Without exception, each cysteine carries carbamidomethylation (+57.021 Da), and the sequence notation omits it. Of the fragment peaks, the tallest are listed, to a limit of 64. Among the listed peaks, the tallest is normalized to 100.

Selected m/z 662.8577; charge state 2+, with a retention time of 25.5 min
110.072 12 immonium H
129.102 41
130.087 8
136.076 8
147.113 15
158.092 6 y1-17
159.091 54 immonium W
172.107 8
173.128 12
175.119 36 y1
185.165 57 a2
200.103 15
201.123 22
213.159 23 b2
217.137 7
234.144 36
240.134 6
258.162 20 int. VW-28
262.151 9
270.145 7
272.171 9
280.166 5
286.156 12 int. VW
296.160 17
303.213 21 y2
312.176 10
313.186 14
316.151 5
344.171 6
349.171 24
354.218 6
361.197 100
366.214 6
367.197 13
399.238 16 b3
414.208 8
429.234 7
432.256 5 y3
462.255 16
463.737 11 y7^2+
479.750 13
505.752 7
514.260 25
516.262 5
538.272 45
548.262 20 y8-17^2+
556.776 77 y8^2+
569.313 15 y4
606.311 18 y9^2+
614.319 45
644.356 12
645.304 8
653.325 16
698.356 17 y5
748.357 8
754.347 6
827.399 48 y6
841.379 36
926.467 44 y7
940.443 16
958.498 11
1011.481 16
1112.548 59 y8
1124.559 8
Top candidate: IVWVEEHEKR
P(correct): 0.90
Close rivals: n/a
Modifications: none | Elemental formula: C60H93N17O17 | Theoretical neutral mass: 1323.6935 Da | Bonds covered: 9 of 9 | Precursor neutral mass: 1323.701 Da
Likely co-fragmented peptide: QALAVSTDPEHR (2+, m/z 662.33): b2 200.103, y2 312.176, b3 313.186, y4 538.272, y6 754.347, y7 841.379, y8 940.443, y9 1011.481

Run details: Sample origin: Nasonia vitripennis. The protease used was trypsin. Instrument for these spectra: Q Exactive HF.